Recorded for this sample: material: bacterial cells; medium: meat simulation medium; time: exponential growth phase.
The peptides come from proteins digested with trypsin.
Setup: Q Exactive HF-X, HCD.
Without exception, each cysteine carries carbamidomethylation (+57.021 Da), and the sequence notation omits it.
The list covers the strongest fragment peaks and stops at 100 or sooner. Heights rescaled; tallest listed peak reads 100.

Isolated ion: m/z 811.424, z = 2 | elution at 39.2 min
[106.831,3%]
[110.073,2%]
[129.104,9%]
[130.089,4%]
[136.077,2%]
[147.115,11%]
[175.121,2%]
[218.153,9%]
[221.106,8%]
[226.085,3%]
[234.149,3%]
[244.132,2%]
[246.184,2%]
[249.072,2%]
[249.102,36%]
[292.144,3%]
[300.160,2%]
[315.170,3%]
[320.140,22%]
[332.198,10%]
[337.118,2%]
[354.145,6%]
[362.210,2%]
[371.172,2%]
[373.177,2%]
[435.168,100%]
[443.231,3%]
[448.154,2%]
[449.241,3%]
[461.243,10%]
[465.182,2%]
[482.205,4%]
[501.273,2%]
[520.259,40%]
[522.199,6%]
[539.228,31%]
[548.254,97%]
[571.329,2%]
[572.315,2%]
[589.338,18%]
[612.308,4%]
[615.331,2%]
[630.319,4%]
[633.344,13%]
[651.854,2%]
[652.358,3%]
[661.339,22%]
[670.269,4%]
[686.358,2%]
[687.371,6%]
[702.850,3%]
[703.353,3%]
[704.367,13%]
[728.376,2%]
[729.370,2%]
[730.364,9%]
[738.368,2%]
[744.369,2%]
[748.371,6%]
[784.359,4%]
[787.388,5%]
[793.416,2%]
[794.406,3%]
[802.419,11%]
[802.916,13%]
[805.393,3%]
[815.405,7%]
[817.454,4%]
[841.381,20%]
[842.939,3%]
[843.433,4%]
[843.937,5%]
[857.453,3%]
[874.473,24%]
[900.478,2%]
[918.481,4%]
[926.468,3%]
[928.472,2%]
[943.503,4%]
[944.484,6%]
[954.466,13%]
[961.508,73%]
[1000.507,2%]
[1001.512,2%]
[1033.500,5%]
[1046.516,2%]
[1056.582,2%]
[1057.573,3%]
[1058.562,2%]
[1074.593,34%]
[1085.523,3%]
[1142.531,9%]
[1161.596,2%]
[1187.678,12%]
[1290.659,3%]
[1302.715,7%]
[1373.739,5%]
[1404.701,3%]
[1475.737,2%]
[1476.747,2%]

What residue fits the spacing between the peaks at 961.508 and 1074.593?
Gap 113.085: leucine or isoleucine (L/I), residue mass 113.084.

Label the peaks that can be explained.
y1 (147.12), y2 (218.15), y3 (332.20), y4 (461.24), y5 (589.34), y6 (704.37), y7 (817.45), y8 (874.47), y9 (961.51), y10 (1074.59), y11 (1187.68), y12 (1302.72), y12 2+ (651.85), y13 (1373.74), y13 2+ (687.37), b2 (249.10), b3 (320.14), b4 (435.17), b5 (548.25), b6 (661.34), b7 (748.37), b8 (805.39), b9 (918.48), b10 (1033.50), b11 (1161.60), b12 (1290.66), b13 (1404.70), b13 2+ (702.85), b14 (1475.74), b14 2+ (738.37), y1-H2O (129.10), y1-NH3 (130.09), y3-NH3 (315.17), y4-H2O (443.23), y5-H2O (571.33), y5-NH3 (572.32), y6-H2O (686.36), y8-NH3 (857.45), y9-H2O (943.50), y9-NH3 (944.48), y10-H2O (1056.58), y10-NH3 (1057.57), b7-H2O (730.36), b8-H2O (787.39), b9-H2O (900.48), b14-H2O 2+ (729.37), a2 (221.11), a3 (292.14), a5 (520.26), a6 (633.34), precursor-H2O 2+ (802.42), precursor-NH3 2+ (802.92), int DK (244.13), int ADL (300.16), int DKE (373.18), imm. H (110.07), y12 2+ 13C (652.36), b13 2+ 13C (703.35), b14 13C (1476.75)

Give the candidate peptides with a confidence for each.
{"[Gln->pyro-Glu]-QHADLISGIDKENAK": 0.99}

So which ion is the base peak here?
m/z 435.168 is labelled b4, which refers to the first 4 residues (QHAD), charge 1+.

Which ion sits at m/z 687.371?
m/z 687.371 corresponds to y13 2+, i.e. the last 13 residues (ADLISGIDKENAK), charge 2+.